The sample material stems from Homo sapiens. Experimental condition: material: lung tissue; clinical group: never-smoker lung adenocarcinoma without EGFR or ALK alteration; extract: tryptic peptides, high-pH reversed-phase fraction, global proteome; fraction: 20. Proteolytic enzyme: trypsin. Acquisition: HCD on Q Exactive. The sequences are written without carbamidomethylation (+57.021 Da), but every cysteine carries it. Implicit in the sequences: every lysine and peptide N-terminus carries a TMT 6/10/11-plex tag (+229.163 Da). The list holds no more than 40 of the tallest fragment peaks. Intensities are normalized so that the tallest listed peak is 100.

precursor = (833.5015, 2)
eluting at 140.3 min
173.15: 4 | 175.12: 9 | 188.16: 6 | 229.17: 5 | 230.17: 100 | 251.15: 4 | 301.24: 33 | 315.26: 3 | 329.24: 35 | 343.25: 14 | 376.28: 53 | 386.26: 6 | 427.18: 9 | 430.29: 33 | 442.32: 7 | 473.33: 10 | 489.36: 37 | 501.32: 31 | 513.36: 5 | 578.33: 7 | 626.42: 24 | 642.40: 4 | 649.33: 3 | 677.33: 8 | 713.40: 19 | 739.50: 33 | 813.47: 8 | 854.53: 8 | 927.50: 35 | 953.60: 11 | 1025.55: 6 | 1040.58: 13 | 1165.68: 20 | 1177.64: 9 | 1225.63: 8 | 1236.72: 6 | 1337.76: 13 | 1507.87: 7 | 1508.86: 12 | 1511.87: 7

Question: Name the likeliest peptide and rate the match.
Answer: {"VTAPDVDLHLK": "99%"}

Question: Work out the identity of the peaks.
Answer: intact tag (230.17), int(LH) (251.15), a1 (301.24), b1 (329.24), y1 (376.28), int(PDVD) (427.18), b2 (430.29), a3 (473.33), y2 (489.36), b3 (501.32), y3 (626.42), int(PDVDLH) (677.33), b5 (713.40), y4 (739.50), y5 (854.53), b7 (927.50), y6 (953.60), b8 (1040.58), y8 (1165.68), b9 (1177.64), y9 (1236.72), y10 (1337.76)
Further peaks fit a co-eluting peptide: LVAEGNLYSDK (2+, m/z 833.97): b2 (442.32), b3 (513.36), y3 (578.33), b4 (642.40), b6 (813.47), y7 (1025.55), y9 (1225.63)